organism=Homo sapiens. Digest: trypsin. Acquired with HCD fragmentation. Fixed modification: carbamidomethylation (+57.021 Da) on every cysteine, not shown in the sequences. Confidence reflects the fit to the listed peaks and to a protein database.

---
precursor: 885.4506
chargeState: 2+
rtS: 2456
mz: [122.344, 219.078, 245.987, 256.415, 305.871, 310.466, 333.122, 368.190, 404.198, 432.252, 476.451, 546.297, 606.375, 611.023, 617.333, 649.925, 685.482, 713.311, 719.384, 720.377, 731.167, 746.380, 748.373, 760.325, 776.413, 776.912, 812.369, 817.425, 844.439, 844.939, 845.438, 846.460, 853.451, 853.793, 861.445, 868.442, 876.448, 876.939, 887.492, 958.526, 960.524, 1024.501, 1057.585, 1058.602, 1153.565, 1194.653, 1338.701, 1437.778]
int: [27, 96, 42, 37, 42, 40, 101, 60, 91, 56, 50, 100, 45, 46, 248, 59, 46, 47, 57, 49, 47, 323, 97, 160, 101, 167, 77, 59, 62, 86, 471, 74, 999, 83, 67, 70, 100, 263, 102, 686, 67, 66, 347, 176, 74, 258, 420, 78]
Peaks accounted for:
y4 432.252
y5 +N 546.297
y6 +A 617.333
y7 +E 746.380
y8 +V 845.438
y9 +L 958.526
y10 +V 1057.585
y11 +H 1194.653
y13 +GS 1338.701
y14 +V 1437.778
y14++ 719.384
y15++ +N 776.413
b2 +M[Oxidation]A 219.078
b3 +N 333.122
b7 713.311
b8 +V 812.369
b11 +LVE 1153.565
b4-CH4SO 368.190
b8-CH4SO 748.373
b10-CH4SO 960.524
precursor-CH4SO++ 853.451
precursor-H2O++ 876.448
precursor-NH3++ 876.939
y15++ M+1 776.912
Candidates, best first: {"M[Oxidation]ANVGSHVLVEANLSGR": "99%"}
Chemical formula: C73H124N24O25S; Share of listed intensity explained: 77%; Bonds covered: 11 of 16; Protein match: Checkpoint protein HUS1B (HUS1B, Q8NHY5); Protein positions: 172-188; Organism: Homo sapiens; Precursor neutral mass: 1768.887 Da; Residues whose order the peaks leave open: M1-A2, G5-S6, L14-R17